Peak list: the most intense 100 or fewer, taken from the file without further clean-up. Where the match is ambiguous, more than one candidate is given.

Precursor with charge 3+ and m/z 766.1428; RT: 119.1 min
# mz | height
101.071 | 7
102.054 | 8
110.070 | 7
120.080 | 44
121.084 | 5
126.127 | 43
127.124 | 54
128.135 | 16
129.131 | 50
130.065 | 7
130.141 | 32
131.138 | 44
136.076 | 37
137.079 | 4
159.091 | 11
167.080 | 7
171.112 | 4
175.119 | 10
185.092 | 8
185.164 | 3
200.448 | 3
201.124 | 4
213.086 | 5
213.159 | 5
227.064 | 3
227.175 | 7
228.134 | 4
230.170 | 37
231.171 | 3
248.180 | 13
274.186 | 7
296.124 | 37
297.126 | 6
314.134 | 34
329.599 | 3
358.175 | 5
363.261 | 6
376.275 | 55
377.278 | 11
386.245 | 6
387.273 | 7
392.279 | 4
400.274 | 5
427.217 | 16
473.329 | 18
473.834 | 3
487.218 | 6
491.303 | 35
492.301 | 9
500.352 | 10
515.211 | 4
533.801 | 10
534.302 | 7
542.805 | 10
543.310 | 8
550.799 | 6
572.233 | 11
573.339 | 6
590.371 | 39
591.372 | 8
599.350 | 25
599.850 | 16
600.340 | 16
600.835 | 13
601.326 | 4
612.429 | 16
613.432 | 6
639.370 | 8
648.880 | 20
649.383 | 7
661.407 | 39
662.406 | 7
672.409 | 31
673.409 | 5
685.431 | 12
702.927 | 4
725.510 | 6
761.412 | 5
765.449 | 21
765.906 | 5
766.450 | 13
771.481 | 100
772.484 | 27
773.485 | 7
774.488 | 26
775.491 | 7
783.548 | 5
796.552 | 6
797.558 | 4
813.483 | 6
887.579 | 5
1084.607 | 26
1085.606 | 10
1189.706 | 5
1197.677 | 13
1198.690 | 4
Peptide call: (tmt)-TELVVPSELVLLLAVDK(tmt) (99%)
Modified residues: a TMT 6/10/11-plex tag on the N-terminus and a TMT 6/10/11-plex tag on K17
Monoisotopic mass: 2295.4071 Da
Error: -0.2 ppm
Matched intensity: 59%
Backbone bonds with an ion: 10 of 16
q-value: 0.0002
Source protein: Galectin-3-binding protein (LGALS3BP, A7E3W2)
Organism: Bos taurus
Neutral mass: 2295.407 Da
Order taken from the database: T1-L3, P6-E8, L9-L11
Assignments:
ion	m/z
E immonium	102.054
reporter	126.127
reporter	127.124
reporter	128.135
reporter	129.131
reporter	130.141
reporter	131.138
whole tag	230.170
whole tag isotope	231.171
internal-PSE-H2O	296.124
internal-PSE-H2O isotope	297.126
internal-PSE	314.134
y1+	376.275
y1+ isotope	377.278
internal-PSEL	427.217
y2+	491.303
b3+	573.339
y3+	590.371
y3+ isotope	591.372
internal-PSELVL	639.370
y4+	661.407
y4+ isotope	662.406
b4+	672.409
b4+ isotope	673.409
b5+	771.481
b5+ isotope	772.484
b5+ 2nd isotope	773.485
y5+	774.488
y5+ isotope	775.491
y6+	887.579
b8+	1084.607
b8+ isotope	1085.606

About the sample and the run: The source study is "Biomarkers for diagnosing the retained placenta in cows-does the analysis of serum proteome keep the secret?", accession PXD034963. The origin of the sample is Bos taurus. Recorded for this sample: material: serum; time: 12-24 h after calving; mixed groups: retained placenta and physiologic puerperium samples plus pooled internal standard. Protein cleavage by trypsin. The instrument was Q Exactive.